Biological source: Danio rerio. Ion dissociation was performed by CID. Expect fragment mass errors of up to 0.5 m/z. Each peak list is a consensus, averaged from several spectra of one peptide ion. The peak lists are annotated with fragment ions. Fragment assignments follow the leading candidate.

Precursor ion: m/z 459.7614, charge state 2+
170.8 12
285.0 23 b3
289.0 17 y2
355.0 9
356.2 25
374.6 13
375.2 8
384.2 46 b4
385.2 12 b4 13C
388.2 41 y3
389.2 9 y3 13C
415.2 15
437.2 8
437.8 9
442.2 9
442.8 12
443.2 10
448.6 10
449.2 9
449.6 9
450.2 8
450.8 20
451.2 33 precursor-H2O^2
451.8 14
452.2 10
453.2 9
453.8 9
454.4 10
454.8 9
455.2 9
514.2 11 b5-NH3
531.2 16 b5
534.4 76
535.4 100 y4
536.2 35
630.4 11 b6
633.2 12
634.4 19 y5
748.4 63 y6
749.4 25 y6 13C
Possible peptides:
* AVNVFVNR, 99%
Modified residues: none
Calculated mass: 917.5083 Da
Matched intensity: 53%
Backbone bonds with an ion: 5 of 7
Order not fixed by the main ion series: A1-V2, N7-R8